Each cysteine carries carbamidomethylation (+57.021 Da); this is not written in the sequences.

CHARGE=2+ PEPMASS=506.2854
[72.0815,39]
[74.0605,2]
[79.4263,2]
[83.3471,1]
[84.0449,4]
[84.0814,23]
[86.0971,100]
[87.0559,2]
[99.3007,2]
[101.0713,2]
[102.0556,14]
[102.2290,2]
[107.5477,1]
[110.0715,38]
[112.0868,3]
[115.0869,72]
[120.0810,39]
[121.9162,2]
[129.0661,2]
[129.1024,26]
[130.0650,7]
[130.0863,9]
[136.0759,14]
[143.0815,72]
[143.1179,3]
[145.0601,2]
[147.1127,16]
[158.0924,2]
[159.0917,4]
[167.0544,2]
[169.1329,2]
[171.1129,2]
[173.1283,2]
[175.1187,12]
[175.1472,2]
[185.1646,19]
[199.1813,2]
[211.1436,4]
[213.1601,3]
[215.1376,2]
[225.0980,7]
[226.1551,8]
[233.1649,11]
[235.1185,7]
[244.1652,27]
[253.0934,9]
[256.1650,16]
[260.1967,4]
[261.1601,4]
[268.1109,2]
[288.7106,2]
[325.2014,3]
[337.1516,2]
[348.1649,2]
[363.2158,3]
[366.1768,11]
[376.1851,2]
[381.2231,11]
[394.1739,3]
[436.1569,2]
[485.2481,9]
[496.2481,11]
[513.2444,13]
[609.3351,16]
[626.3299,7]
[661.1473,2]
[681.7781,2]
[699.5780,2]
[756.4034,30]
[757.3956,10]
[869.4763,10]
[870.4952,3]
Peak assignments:
147.11,y1
244.17,y2
381.22,y3
496.25,y4
609.34,y5
756.40,y6
143.08,b1
256.17,b2
129.10,y1-H2O
130.09,y1-NH3
226.16,y2-H2O
363.22,y3-H2O
115.09,a1
225.10,internal DH-CO
233.16,internal LF-CO
235.12,internal HP
253.09,internal DH
261.16,internal LF
366.18,internal LDH
376.19,internal FLD
513.24,internal FLDH
72.08,imm V
84.08,imm K-NH3
86.10,imm L/I
110.07,imm H
120.08,imm F
Call: [+43.0058]-VLFLDHPK [very high]
PTMs: carbamylation on the N-terminus; Formula: C48H74N12O12; Calculated monoisotopic mass: 1010.5549 Da; Precursor mass error: +1.3 ppm; Intensity explained: 77%; From protein: RNA exonuclease 4 (REXO4, Q9GZR2); Protein positions: 334-341; Measured neutral mass: 1010.556 Da

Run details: Taxonomy: Homo sapiens. Recorded for this sample: material: lung tissue; clinical group: lung squamous cell carcinoma tumor; method: label-free LC-MS/MS, Q Exactive, basic reversed-phase fractionation; fraction: bRPLC fraction 12. Digestion enzyme: trypsin. How were the ions fragmented? By HCD.